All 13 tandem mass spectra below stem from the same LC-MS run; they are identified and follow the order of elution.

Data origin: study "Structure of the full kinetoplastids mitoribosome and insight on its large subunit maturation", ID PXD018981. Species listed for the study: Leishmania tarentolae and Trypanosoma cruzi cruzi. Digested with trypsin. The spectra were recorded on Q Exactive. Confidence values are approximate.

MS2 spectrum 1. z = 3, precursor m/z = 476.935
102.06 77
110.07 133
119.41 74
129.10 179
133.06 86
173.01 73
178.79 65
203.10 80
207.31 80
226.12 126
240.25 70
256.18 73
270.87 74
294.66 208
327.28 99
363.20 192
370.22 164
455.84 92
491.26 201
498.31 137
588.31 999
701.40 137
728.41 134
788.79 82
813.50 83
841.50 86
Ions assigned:
E immonium 102.06
int(PQ) 226.12
b2 256.18
y5++ 294.66
y3 363.20
b3 370.22
y4 491.26
b4 498.31
y5 588.31
y6 701.40
b6 728.41
a7 813.50
b7 841.50
Likeliest peptide: RVNKTELPQTSR
Confidence: secure, 99%
Calculated monoisotopic mass: 1427.7845 Da; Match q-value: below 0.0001

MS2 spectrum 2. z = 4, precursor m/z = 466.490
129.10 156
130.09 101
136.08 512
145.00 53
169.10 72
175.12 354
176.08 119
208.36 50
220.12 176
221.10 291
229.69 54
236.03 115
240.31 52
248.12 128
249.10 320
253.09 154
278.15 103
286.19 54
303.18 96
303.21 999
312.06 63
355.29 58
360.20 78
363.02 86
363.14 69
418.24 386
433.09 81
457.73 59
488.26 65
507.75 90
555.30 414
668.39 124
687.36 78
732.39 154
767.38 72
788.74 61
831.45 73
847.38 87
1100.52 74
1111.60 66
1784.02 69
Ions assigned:
Y immonium 136.08
int(PA) 169.10
y1 175.12
b2-H2O 248.12
b2-NH3 249.10
int(HD) 253.09
y4++ 278.15
y2-NH3 286.19
y2 303.21
b3-NH3 363.14
y3 418.24
b9-H2O++ 507.75
y4 555.30
y5 668.39
y6 831.45
b7-NH3 847.38
Likeliest peptide: QHNEARQPAYIHDKR
Confidence: probable, 90%
Calculated monoisotopic mass: 1861.9296 Da; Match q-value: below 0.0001

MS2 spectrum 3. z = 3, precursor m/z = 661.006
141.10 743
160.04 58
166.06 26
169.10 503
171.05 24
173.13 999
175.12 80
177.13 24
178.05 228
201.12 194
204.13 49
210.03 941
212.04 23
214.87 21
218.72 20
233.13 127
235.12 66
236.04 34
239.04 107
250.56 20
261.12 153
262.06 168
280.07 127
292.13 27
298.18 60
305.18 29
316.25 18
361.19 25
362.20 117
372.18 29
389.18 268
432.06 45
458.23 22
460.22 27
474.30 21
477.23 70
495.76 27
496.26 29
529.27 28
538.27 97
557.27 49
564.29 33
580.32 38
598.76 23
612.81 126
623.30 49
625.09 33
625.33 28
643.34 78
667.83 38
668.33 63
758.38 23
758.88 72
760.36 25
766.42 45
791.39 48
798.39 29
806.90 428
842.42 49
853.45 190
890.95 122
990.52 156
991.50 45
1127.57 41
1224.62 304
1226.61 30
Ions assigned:
a2 173.13
y1 175.12
b2 201.12
b3 298.18
int(PHH) 372.18
int(PYQ) 389.18
int(APYQ) 460.22
y8++ 495.76
y8++ M+1 496.26
int(PAPYQ) 557.27
y9++ 564.29
y4 580.32
y10++ 612.81
int(PYQPH) 623.30
y11-H2O++ 667.83
y11-NH3++ 668.33
b14++ 758.38
int(PYQPHH) 760.36
y6 766.42
y13-NH3++ 798.39
y13++ 806.90
y14++ 842.42
y7 853.45
y15++ 890.95
y8 990.52
b9 991.50
y9 1127.57
y10 1224.62
Likeliest peptide: SLPAPYQPHHSSVNKYR
Confidence: secure, 99%
Calculated monoisotopic mass: 1979.9966 Da; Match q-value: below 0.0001

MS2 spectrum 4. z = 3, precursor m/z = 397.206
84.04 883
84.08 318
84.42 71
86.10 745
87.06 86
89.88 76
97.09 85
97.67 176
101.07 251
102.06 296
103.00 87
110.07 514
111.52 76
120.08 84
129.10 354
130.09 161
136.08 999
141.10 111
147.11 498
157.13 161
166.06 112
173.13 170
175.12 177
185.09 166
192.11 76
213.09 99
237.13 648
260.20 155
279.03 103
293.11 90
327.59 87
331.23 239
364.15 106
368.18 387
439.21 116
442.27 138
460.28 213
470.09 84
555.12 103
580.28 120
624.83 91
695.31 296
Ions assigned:
E-H2O immonium 84.04
K-NH3 immonium 84.08
L/I immonium 86.10
Q immonium 101.07
E immonium 102.06
H immonium 110.07
y1-H2O 129.10
y1-NH3 130.09
Y immonium 136.08
y1 147.11
b2 237.13
y2 260.20
int(YE) 293.11
y3 331.23
int(YEA) 364.15
b3 368.18
b4 439.21
y4-H2O 442.27
y4 460.28
Likeliest peptide: VHMAQYEALK
Confidence: secure, 99%
Calculated monoisotopic mass: 1188.5961 Da; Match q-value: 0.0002

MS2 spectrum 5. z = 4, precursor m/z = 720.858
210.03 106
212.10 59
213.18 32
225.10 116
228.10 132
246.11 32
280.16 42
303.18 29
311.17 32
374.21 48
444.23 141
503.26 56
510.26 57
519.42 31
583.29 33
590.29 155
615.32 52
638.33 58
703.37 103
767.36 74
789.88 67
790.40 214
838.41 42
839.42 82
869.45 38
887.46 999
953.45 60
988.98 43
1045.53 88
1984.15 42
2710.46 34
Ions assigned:
b2 225.10
int(SAS-H2O) 228.10
int(SAS) 246.11
y2 303.18
y3 374.21
y8++ 444.23
y4 503.26
b5 510.26
y5 590.29
b6 638.33
y6 703.37
b7 767.36
b15++ 789.88
y7 790.40
b8 838.41
b16++ 839.42
y8-H2O 869.45
y8 887.46
b19-NH3++ 953.45
b20-NH3++ 988.98
y10 1045.53
Likeliest peptide: HSATLQEATADRAPEVSASAPSLSEAQR
Confidence: secure, 99%
Calculated monoisotopic mass: 2879.4009 Da; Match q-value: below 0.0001

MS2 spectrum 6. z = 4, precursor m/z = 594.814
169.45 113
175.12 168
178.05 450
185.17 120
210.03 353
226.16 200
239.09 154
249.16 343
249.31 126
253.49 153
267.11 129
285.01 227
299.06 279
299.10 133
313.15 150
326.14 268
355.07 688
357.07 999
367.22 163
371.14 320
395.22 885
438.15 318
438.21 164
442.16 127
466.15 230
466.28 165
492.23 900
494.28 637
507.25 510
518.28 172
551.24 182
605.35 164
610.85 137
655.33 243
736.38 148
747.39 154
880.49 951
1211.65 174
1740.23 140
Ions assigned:
a3 367.22
b3 395.22
a4 466.28
b4 494.28
y4 518.28
y5 655.33
y7 880.49
y10 1211.65
Likeliest peptide: RTHVLEDNTVSMIPKHELEK
Confidence: probable, 90%
Calculated monoisotopic mass: 2375.2267 Da; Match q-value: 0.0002

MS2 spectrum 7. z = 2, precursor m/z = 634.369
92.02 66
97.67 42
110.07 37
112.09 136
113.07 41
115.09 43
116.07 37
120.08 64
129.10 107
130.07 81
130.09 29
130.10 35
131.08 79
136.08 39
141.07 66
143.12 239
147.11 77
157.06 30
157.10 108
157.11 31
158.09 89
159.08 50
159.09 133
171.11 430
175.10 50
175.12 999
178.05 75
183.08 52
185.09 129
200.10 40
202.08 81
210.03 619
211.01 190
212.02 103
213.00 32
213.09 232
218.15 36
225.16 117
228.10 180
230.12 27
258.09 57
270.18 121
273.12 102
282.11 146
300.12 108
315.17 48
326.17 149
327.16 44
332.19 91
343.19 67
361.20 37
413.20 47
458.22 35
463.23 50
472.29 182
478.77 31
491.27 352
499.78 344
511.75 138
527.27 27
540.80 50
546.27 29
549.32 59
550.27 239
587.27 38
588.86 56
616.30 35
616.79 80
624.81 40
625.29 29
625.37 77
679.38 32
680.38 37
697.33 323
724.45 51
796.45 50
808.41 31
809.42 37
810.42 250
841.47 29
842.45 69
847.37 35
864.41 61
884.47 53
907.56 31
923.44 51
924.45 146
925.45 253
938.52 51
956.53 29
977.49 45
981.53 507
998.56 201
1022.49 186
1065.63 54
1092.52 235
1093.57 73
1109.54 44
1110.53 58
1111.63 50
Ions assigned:
R-NH3 immonium 112.09
a2 143.12
y1-H2O 157.11
y1-NH3 158.09
b2 171.11
y1 175.12
b3 270.18
y4 472.29
y8-NH3++ 491.27
y8++ 499.78
b5 527.27
y9-NH3++ 540.80
y9++ 549.32
prec-H2O++ 625.37
y6-NH3 724.45
b7 796.45
y7-NH3 884.47
y8-NH3 981.53
y8 998.56
Likeliest peptide: GLVPC[Carbamidomethyl]LRPLSR
Confidence: secure, 99%
Calculated monoisotopic mass: 1266.7231 Da; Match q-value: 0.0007

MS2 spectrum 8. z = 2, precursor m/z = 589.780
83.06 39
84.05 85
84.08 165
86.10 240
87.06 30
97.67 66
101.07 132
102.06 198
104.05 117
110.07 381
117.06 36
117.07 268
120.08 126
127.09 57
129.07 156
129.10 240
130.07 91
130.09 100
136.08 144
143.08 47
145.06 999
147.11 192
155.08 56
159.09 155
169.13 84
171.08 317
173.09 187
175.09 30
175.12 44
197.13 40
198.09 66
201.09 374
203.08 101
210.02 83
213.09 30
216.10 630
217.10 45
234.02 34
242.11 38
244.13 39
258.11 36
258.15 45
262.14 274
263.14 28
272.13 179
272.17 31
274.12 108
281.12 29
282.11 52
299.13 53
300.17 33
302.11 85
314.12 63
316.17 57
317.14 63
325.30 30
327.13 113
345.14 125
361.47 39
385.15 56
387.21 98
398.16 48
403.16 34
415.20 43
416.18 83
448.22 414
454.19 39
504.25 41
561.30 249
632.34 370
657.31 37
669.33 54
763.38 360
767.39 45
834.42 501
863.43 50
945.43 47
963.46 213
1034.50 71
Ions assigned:
E-H2O immonium 84.05
K-NH3 immonium 84.08
L/I immonium 86.10
int(GA-CO) 101.07
E immonium 102.06
M immonium 104.05
a2 117.07
int(GA) 129.07
y1-H2O 129.10
y1-NH3 130.09
b2 145.06
y1 147.11
W immonium 159.09
int(AE-CO) 173.09
int(AM-CO) 175.09
b3-H2O 198.09
int(AE) 201.09
int(AM) 203.08
b3 216.10
y2-H2O 244.13
int(GAE) 258.11
y2 262.14
int(AEA) 272.13
int(AMA) 274.12
int(WD) 302.11
int(MAL) 316.17
a4 317.14
b4-H2O 327.13
b4 345.14
int(AMAL) 387.21
b5-H2O 398.16
int(AEAM) 403.16
int(LWD) 415.20
b5 416.18
y3 448.22
y4 561.30
y5 632.34
y6 763.38
y7 834.42
y8 963.46
y9 1034.50
Likeliest peptide: SGAEAMALWDK
Confidence: secure, 99%
Calculated monoisotopic mass: 1177.5438 Da; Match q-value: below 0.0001

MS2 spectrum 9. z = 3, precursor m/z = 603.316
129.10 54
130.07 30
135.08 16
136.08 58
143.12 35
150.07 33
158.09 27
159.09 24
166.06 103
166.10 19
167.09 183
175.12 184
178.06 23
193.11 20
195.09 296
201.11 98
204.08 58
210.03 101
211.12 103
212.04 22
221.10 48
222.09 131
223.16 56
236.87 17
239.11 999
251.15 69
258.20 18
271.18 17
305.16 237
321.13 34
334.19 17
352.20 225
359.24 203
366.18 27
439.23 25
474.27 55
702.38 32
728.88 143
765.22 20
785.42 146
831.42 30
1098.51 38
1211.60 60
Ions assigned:
y1-NH3 158.09
y1 175.12
a2 211.12
b2-H2O 221.10
int(HL-CO) 223.16
b2 239.11
int(HL) 251.15
y2-NH3 271.18
b3-H2O 334.19
b3 352.20
y3 359.24
b4 439.23
y4 474.27
y6 702.38
y13++ 728.88
y14++ 785.42
y7 831.42
Likeliest peptide: THLSGPLRDEVEDALR
Confidence: secure, 99%
Calculated monoisotopic mass: 1806.9224 Da; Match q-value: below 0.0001

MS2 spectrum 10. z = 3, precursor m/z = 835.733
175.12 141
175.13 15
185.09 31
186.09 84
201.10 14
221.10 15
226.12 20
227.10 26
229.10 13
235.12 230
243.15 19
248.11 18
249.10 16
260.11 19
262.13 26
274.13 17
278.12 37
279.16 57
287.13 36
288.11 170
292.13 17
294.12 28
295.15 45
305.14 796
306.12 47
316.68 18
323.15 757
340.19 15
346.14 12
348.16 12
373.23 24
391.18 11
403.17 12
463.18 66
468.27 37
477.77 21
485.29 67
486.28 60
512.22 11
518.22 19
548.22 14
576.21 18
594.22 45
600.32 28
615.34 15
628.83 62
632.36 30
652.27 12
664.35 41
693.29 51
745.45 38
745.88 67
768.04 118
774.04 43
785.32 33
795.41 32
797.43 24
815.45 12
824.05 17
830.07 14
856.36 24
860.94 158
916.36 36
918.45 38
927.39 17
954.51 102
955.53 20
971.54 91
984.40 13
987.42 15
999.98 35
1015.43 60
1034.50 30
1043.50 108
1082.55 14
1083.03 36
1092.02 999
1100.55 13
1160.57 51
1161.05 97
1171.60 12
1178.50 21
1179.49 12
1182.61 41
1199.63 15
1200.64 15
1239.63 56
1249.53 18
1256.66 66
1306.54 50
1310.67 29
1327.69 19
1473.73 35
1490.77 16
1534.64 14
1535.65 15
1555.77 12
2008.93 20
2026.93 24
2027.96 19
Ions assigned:
y1 175.12
int(PS) 185.09
b2 186.09
int(PM-CO) 201.10
int(AGP) 226.12
int(PE) 227.10
int(PM) 229.10
int(HP) 235.12
y4++ 243.15
int(YAG) 292.13
a3 295.15
b3-H2O 305.14
b3-NH3 306.12
y5++ 316.68
b3 323.15
int(PEI) 340.19
int(DMV) 346.14
int(PSY) 348.16
y6++ 373.23
b4-NH3 403.17
int(PSYD) 463.18
y4-NH3 468.27
y8-NH3++ 477.77
y4 485.29
y8++ 486.28
int(PSYDM) 594.22
y10++ 600.32
y5-NH3 615.34
y11++ 628.83
y5 632.36
y12++ 664.35
int(PSYDMV) 693.29
y6 745.45
y13++ 745.88
y20+++ 774.04
b7 785.32
y14++ 795.41
y15++ 860.94
b8 916.36
y16++ 918.45
y8-NH3 954.51
y8 971.54
y17++ 999.98
b9 1015.43
y18-H2O++ 1034.50
y18++ 1043.50
y19-H2O++ 1083.03
y19++ 1092.02
y20++ 1160.57
b10 1178.50
y10-NH3 1182.61
y10 1199.63
y10 M+1 1200.64
y11-NH3 1239.63
b11 1249.53
y11 1256.66
b12 1306.54
y12-NH3 1310.67
y12 1327.69
y13-NH3 1473.73
y13 1490.77
b14 1534.64
b14 M+1 1535.65
Likeliest peptide: GQHPSYDMVYAGPMPEIFPGRR
Confidence: secure, 99%
Calculated monoisotopic mass: 2504.1729 Da; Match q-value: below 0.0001

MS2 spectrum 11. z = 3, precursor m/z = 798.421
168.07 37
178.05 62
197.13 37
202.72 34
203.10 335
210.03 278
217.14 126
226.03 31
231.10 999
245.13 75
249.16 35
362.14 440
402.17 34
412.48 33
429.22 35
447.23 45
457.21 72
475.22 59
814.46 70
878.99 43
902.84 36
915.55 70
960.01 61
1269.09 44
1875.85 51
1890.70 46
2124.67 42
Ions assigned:
a2 203.10
int(ML-CO) 217.14
b2 231.10
int(ML) 245.13
b3 362.14
a4 447.23
b4-H2O 457.21
b4 475.22
y14++ 814.46
y7 915.55
y16++ 960.01
Likeliest peptide: TEMLYQAWLGGLDRPYVRPK
Confidence: probable, 90%
Calculated monoisotopic mass: 2392.2362 Da; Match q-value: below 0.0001

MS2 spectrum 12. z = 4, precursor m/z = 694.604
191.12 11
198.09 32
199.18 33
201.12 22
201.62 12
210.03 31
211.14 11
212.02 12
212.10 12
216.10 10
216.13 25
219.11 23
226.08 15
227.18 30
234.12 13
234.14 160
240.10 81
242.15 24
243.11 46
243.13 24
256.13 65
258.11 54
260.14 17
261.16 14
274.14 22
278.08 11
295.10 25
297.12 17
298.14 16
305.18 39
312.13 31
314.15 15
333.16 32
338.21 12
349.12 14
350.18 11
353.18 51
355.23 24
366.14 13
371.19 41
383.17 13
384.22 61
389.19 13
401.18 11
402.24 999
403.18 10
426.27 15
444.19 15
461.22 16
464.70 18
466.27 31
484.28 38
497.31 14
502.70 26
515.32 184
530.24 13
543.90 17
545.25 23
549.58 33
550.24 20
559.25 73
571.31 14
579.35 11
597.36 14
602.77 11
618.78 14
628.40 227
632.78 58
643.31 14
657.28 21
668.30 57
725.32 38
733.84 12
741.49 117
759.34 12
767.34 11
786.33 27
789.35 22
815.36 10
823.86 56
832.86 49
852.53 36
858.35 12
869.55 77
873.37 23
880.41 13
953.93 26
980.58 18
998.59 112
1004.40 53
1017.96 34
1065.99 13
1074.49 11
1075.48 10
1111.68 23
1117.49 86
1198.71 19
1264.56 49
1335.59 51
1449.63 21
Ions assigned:
int(FA-CO) 191.12
int(QS-H2O) 198.09
int(LL-CO) 199.18
int(SI) 201.12
y4++ 201.62
int(IP) 211.14
int(QS) 216.10
y2-H2O 216.13
int(FA) 219.11
int(LL) 227.18
y2 234.14
int(EQ-H2O) 240.10
int(QL) 242.15
int(NQ) 243.11
int(IE) 243.13
int(PAS) 256.13
int(EQ) 258.11
b2 260.14
int(IF) 261.16
y3 305.18
int(ANQ) 314.15
int(FAN) 333.16
int(IEQ-H2O) 353.18
int(QLL) 355.23
int(IEQ) 371.19
y4-H2O 384.22
b3 389.19
int(ANQS) 401.18
y4 402.24
y8-H2O++ 426.27
int(FANQ) 461.22
int(IEQL) 484.28
y5-H2O 497.31
b8++ 502.70
y5 515.32
b9-H2O++ 550.24
b9++ 559.25
y6 628.40
b10++ 632.78
b5 657.28
b11++ 668.30
b12++ 725.32
y7 741.49
b6 786.33
b13++ 789.35
b14-H2O++ 823.86
b14++ 832.86
y8-NH3 852.53
y8 869.55
b7 873.37
b15-H2O++ 880.41
b16++ 953.93
y9-H2O 980.58
y9 998.59
b8 1004.40
b17++ 1017.96
b18-NH3++ 1065.99
b18++ 1074.49
y10 1111.68
b9 1117.49
y11 1198.71
b10 1264.56
b11 1335.59
b12 1449.63
Likeliest peptide: MKEMHESMIFANQSIEQLLIPASK
Confidence: secure, 99%
Calculated monoisotopic mass: 2774.3805 Da; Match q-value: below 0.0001

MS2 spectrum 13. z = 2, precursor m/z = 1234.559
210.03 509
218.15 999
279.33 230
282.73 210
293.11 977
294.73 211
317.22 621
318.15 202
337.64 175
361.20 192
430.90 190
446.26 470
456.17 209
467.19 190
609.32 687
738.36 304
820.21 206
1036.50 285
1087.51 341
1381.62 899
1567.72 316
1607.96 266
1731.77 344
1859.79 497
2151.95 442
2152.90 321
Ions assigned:
y2 218.15
int(YE) 293.11
y3 317.22
b3-H2O 318.15
y4 446.26
int(YEY) 456.17
y5 609.32
y6 738.36
b8 1036.50
y8 1087.51
b11 1381.62
b12 1567.72
b14 1859.79
Likeliest peptide: STFPFRWNTEDWYEYEVAK
Confidence: probable, 90%
Calculated monoisotopic mass: 2467.1121 Da; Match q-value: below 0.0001